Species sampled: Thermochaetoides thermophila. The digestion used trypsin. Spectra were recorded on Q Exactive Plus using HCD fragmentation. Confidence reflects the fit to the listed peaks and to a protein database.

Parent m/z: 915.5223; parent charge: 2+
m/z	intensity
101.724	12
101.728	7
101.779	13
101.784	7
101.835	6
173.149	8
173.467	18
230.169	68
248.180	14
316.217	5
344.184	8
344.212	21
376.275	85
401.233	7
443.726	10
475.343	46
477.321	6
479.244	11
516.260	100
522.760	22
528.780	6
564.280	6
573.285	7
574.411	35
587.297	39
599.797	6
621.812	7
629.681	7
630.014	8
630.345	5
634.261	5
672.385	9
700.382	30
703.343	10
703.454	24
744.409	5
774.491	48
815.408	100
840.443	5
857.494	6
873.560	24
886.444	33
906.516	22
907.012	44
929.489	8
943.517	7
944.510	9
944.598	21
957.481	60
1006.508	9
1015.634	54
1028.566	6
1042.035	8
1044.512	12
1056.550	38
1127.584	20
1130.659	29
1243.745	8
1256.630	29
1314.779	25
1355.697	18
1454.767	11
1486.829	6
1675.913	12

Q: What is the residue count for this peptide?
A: Number of residues: 14.

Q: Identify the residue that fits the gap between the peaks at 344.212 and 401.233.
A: The gap equals 57.021 and corresponds to glycine (G), which has a residue mass of 57.021.

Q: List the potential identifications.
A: (+229.16)-NGDAIDAAVAEVVK(+229.16)
Chance of being right: 99%

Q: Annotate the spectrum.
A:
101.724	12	n/a
101.728	7	n/a
101.779	13	n/a
101.784	7	n/a
101.835	6	n/a
173.149	8	n/a
173.467	18	n/a
230.169	68	cleaved tag
248.180	14	n/a
316.217	5	a1
344.184	8	n/a
344.212	21	b1
376.275	85	y1
401.233	7	b2
443.726	10	n/a
475.343	46	y2
477.321	6	n/a
479.244	11	n/a
516.260	100	b3
522.760	22	n/a
528.780	6	n/a
564.280	6	n/a
573.285	7	n/a
574.411	35	y3
587.297	39	b4
599.797	6	n/a
621.812	7	n/a
629.681	7	n/a
630.014	8	n/a
630.345	5	n/a
634.261	5	n/a
672.385	9	a5
700.382	30	b5
703.343	10	n/a
703.454	24	y4
744.409	5	n/a
774.491	48	y5
815.408	100	b6
840.443	5	n/a
857.494	6	n/a
873.560	24	y6
886.444	33	b7
906.516	22	prec-H2O^2+
907.012	44	prec-NH3^2+
929.489	8	a8
943.517	7	n/a
944.510	9	n/a
944.598	21	y7
957.481	60	b8
1006.508	9	n/a
1015.634	54	y8
1028.566	6	n/a
1042.035	8	n/a
1044.512	12	n/a
1056.550	38	b9
1127.584	20	b10
1130.659	29	y9
1243.745	8	y10
1256.630	29	b11
1314.779	25	y11
1355.697	18	b12
1454.767	11	b13
1486.829	6	y13
1675.913	12	n/a

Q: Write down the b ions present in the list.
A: b1, b2, b3, b4, b5, b6, b7, b8, b9, b10, b11, b12 and b13.